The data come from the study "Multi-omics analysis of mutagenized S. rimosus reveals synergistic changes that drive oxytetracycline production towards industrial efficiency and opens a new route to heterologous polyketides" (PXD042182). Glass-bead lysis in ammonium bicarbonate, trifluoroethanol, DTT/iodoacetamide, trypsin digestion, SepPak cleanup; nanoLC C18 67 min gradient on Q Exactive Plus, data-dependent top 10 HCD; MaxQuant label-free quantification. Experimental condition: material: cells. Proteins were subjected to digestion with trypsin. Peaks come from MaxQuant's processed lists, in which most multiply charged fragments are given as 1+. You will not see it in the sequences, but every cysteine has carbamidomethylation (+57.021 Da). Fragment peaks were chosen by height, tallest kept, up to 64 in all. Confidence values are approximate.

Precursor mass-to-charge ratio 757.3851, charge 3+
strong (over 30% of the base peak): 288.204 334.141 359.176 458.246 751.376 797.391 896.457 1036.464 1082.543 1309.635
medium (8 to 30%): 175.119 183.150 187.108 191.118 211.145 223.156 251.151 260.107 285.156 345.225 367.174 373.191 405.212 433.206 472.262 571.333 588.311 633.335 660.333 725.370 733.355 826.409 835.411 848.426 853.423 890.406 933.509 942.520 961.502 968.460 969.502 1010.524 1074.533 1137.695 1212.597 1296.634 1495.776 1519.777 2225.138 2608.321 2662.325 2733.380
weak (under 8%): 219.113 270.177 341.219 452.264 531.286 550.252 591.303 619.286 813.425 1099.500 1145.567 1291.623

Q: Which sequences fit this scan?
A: HLGNTLDPIPLMDQHGADAVR - high

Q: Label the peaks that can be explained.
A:
mz,ion
175.119,y_1
223.156,a_2
251.151,b_2
285.156,internal LGN
345.225,y_3
531.286,y_5
550.252,y_10++
588.311,y_6
725.370,y_7
751.376,b_7
835.411,y_8-H2O
848.426,b_8
853.423,y_8
961.502,b_9
968.460,y_9
1099.500,y_10
1291.623,y_12-H2O
1309.635,y_12
1519.777,y_14

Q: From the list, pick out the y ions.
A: y1, y3, y5, y6, y7, y8, y9, y10, y12 and y14.

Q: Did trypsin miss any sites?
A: Zero.

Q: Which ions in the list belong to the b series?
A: b2, b7, b8 and b9.

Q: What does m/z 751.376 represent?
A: Ion b_7 is the peak at m/z 751.376: the first 7 residues (HLGNTLD), charge 1+.